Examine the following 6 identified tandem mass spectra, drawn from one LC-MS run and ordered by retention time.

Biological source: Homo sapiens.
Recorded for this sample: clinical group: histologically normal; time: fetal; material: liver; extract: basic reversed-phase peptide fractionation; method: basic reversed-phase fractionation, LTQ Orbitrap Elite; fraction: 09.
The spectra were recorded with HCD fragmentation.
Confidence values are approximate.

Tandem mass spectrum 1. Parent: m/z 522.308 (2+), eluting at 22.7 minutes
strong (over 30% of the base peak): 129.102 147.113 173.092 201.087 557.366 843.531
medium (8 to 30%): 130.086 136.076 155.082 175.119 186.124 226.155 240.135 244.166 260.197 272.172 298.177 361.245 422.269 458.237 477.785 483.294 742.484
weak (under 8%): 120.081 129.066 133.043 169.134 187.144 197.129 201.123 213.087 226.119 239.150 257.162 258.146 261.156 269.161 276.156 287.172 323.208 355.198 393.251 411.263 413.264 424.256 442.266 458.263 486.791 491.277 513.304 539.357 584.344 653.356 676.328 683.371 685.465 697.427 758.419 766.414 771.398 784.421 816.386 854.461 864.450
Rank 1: AETGKPVTLK
Reliability: 0.99
Close rivals: none
Backbone bonds with an ion: 8 of 9; Order not shown by the fragments: P6-V7
Assigned peaks:
ion	m/z
y1 +K	147.113
y2 +L	260.197
y3 +T	361.245
y5 +PV	557.366
y6 +K	685.465
y7 +G	742.484
y8 +T	843.531
y8^2	422.269
y9^2 +E	486.791
b2 +AE	201.087
b7	683.371
b8 +T	784.421
y1-H2O	129.102
y1-NH3	130.086
y5-H2O	539.357
y8-H2O^2	413.264
y9-H2O^2	477.785
b8-H2O	766.414
a2	173.092
prec-H2O^2	513.304
PV-CO internal	169.134
GK internal	186.124
PV internal	197.129
VT internal	201.123
KP internal	226.155
TGK-H2O internal	269.161
TGK internal	287.172
PVT internal	298.177
PVTL internal	411.263

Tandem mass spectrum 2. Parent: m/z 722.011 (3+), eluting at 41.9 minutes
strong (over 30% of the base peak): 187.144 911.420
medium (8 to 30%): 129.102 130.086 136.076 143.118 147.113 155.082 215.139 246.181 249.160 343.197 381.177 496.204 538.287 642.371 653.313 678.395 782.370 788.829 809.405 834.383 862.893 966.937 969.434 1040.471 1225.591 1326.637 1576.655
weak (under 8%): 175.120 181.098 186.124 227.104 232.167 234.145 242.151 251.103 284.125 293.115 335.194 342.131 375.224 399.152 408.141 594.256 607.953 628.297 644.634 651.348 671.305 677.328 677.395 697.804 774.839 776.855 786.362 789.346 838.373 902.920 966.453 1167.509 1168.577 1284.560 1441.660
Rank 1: TLQPGPEDTGKAC[Carbamidomethyl]GVDYEVK
Reliability: 0.99
Close rivals: none
Backbone bonds with an ion: 16 of 19; Organism: Homo sapiens; Order not shown by the fragments: T1-L2, P6-E7, G14-V15
Assigned peaks:
ion	m/z
y1 +K	147.113
y2 +V	246.181
y3 +E	375.224
y4 +Y	538.287
y5 +D	653.313
y7 +GV	809.405
y8 +C[Carbamidomethyl]	969.434
y9 +A	1040.471
y10 +K	1168.577
y11 +G	1225.591
y12 +T	1326.637
y13 +D	1441.660
y15^2 +PE	834.383
y16^2 +G	862.893
y17^2 +P	911.420
y17^3	607.953
b2 +TL	215.139
b3 +Q	343.197
y1-H2O	129.102
y1-NH3	130.086
y14-H2O^2	776.855
y18-H2O^2	966.453
y18-NH3^2	966.937
a2	187.144
PG internal	155.082
GK internal	186.124
PE internal	227.104
LQ internal	242.151
GPE internal	284.125
YE internal	293.115
PED internal	342.131
PGPE internal	381.177
GPED internal	399.152
DYE internal	408.141
PGPED internal	496.204
PEDTGK internal	628.297
imm(Y)	136.076

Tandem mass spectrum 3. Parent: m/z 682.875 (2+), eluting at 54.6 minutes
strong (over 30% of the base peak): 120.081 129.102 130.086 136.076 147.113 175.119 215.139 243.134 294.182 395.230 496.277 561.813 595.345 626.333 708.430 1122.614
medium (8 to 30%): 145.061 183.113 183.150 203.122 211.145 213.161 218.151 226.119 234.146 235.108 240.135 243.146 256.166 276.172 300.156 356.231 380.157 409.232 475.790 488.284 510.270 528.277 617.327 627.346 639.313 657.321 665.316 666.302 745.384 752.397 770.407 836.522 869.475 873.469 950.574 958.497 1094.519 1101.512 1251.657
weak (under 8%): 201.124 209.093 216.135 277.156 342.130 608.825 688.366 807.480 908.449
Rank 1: LEGDNKLVTTFK
Reliability: 0.99
Close rivals: none
Backbone bonds with an ion: 11 of 11; Organism: Homo sapiens; Order not shown by the fragments: none
Assigned peaks:
ion	m/z
y1 +K	147.113
y2 +F	294.182
y3 +T	395.230
y4 +T	496.277
y5 +V	595.345
y6 +L	708.430
y7 +K	836.522
y8 +N	950.574
y8^2	475.790
y10 +GD	1122.614
y10^2	561.813
y11 +E	1251.657
y11^2	626.333
b2 +LE	243.134
b3 +G	300.156
b6 +DNK	657.321
b7 +L	770.407
b8 +V	869.475
y1-H2O	129.102
y1-NH3	130.086
y2-H2O	276.172
y2-NH3	277.156
y11-H2O^2	617.327
b6-H2O	639.313
b7-H2O	752.397
a2	215.139
VT-H2O internal	183.113
VT internal	201.124
LV internal	213.161
NK internal	243.146
NKL internal	356.231
imm(F)	120.081

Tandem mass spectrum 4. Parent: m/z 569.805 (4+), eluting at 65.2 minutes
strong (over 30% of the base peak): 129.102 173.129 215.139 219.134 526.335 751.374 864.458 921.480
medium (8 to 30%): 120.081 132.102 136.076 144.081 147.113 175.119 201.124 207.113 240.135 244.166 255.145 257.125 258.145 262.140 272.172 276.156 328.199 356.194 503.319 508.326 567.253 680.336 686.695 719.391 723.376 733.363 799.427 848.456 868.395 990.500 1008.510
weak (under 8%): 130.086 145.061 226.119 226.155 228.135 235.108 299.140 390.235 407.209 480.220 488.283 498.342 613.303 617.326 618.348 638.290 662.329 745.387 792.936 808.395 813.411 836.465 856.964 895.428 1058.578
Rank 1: SLQSFQQERLPEITDLKDK at M+1
Reliability: 0.90
Close rivals: none
Backbone bonds with an ion: 10 of 18; Organism: Homo sapiens; Order not shown by the fragments: S1-L2, Q3-F5, Q7-L10, P11-I13
Assigned peaks:
ion	m/z
y1 +K	147.113
y2 +D	262.140
y3 +K	390.235
y4 +L	503.319
y5 +D	618.348
y6 +T	719.391
y9 +PEI	1058.578
y13^2	792.936
y14^2 +Q	856.964
b2 +SL	201.124
y1-H2O	129.102
y1-NH3	130.086
y14-NH3^2	848.456
a2	173.129
imm(F)	120.081

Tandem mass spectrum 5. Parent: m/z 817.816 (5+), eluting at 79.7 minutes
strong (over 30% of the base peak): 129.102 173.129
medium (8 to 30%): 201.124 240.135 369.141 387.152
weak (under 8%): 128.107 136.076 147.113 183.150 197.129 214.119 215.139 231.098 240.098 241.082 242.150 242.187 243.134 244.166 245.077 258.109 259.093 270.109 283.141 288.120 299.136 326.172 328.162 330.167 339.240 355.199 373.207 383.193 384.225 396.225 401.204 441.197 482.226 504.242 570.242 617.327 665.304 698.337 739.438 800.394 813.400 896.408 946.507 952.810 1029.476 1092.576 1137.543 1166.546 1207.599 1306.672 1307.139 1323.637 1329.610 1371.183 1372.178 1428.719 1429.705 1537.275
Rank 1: SIEEQLGTEIKPIPSNIDKSLYVAEYHSEPVEDEKP at M+1
Reliability: 0.90
Close rivals: none
Backbone bonds with an ion: 11 of 35; Organism: Homo sapiens; Order not shown by the fragments: S1-I2, E4-K11, P12-I13, P14-L21, Y22-E25, S28-E29, P30-D33, K35-P36
Assigned peaks:
ion	m/z
y2 +KP	244.166
y3 +E	373.207
y7	813.400
y9 +SE	1029.476
y10 +H	1166.546
y11 +Y	1329.610
y11^2	665.304
y15^2	896.408
y23^2	1323.637
y25^2 +PI	1428.719
y25^3	952.810
b2 +SI	201.124
b3 +E	330.167
y3-H2O	355.199
y6-H2O	698.337
y24-H2O^2	1371.183
b4-H2O	441.197
b5-NH3	570.242
a2	173.129
PV internal	197.129
IE-CO internal	215.139
TE internal	231.098
EQ-H2O internal	240.098
EE-H2O internal	241.082
QL internal	242.150
IK internal	242.187
IE internal	243.134
ED internal	245.077
EQ internal	258.109
EE internal	259.093
GTE-H2O internal	270.109
GTE internal	288.120
PSN internal	299.136
EPV internal	326.172
IKP internal	339.240
EEQ-H2O internal	369.141
EEQ internal	387.152
LGTE internal	401.204
imm(Y)	136.076

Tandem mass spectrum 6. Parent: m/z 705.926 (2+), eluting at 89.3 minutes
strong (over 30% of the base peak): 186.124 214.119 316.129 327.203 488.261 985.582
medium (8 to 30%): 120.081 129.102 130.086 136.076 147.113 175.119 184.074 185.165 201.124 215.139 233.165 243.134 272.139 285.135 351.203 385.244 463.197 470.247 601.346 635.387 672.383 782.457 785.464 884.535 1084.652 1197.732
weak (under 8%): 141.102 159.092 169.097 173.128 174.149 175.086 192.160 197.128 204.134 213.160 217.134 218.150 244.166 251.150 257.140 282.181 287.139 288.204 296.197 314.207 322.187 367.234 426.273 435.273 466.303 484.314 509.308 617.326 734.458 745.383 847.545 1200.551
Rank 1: NVLVTVLAIHFGK
Reliability: 0.99
Close rivals: none
Backbone bonds with an ion: 11 of 12; Order not shown by the fragments: N1-V2
Assigned peaks:
ion	m/z
y1 +K	147.113
y2 +G	204.134
y3 +F	351.203
y4 +H	488.261
y5 +I	601.346
y6 +A	672.383
y7 +L	785.464
y8 +V	884.535
y9 +T	985.582
y10 +V	1084.652
y11 +L	1197.732
b2 +NV	214.119
b3 +L	327.203
b4 +V	426.273
y1-H2O	129.102
y1-NH3	130.086
b5-H2O	509.308
a2	186.124
VT-CO internal	173.128
VL-CO internal	185.165
VT internal	201.124
VL internal	213.160
IH internal	251.150
HF-CO internal	257.140
HF internal	285.135
LVT-H2O internal	296.197
LVT internal	314.207
AIH internal	322.187
TVLA internal	385.244
LAIH internal	435.273
imm(F)	120.081